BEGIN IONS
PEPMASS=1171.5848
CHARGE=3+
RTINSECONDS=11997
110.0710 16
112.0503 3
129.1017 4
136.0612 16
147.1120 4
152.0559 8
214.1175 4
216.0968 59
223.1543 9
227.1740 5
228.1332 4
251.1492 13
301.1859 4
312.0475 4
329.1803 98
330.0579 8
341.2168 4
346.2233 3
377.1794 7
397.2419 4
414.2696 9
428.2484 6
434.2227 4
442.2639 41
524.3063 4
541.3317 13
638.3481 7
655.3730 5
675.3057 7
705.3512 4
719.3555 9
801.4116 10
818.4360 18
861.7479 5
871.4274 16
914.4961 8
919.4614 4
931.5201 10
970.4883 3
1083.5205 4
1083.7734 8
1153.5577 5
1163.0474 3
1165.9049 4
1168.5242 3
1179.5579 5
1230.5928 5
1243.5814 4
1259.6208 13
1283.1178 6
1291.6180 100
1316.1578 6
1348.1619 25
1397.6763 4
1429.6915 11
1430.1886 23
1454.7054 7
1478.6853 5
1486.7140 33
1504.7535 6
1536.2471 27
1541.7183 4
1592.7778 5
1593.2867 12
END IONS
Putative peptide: TNLIVNYLPQNM[+15.9949]TQDELRSLFSSIGEVESAK
Probability correct: 90%
Calculated mass: 3511.7505 Da; Matched intensity: 77%; Bonds covered: 12 of 30; Precursor neutral mass: 3511.733 Da; Order not shown by the fragments: T1-N2, P9-L20, F21-S22, S23-I24, G25-V27, E28-A30
Ions assigned: [(147.1120, "y1+ +K"), (434.2227, "y4+ +ESA"), (719.3555, "y7+ +GEV"), (919.4614, "y9+ +SI"), (1153.5577, "y11+ +FS"), (1291.6180, "y23++"), (1348.1619, "y24++ +L"), (1429.6915, "y25++ +Y"), (1486.7140, "y26++ +N"), (1536.2471, "y27++ +V"), (1592.7778, "y28++ +I"), (216.0968, "b2+ +TN"), (329.1803, "b3+ +L"), (442.2639, "b4+ +I"), (541.3317, "b5+ +V"), (655.3730, "b6+ +N"), (818.4360, "b7+ +Y"), (931.5201, "b8+ +L"), (129.1017, "y1-H2O+"), (1259.6208, "y23-CH4SO++"), (1316.1578, "y24-CH4SO++"), (1454.7054, "y26-CH4SO++"), (524.3063, "b5-NH3+"), (638.3481, "b6-NH3+"), (801.4116, "b7-NH3+"), (914.4961, "b8-NH3+"), (301.1859, "a3+"), (414.2696, "a4+"), (1165.9049, "parent-NH3+++"), (214.1175, "VN internal"), (227.1740, "LI internal"), (228.1332, "NL internal"), (341.2168, "NLI internal"), (377.1794, "VNY internal"), (1430.1886, "y25++ M+1"), (1593.2867, "y28++ M+1")]

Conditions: The sample was taken from Homo sapiens. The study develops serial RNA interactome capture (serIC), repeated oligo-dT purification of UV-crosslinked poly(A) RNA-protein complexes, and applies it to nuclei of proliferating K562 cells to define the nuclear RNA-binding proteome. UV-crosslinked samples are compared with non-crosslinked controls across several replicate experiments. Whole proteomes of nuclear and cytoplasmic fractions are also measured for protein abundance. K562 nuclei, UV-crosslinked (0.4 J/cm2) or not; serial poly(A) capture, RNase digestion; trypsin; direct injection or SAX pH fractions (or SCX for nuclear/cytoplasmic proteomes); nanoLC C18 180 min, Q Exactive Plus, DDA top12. Recorded for this sample: strain: K562; material: nuclei; treatment: UV crosslinking; dose: 0.4 J/cm2 UVC; extract: serial poly(A) RNA interactome capture; method: nanoLC-MS/MS Q Exactive Plus, data-dependent; fraction: unfractionated. Proteins were digested with trypsin. Which fragmentation method? HCD.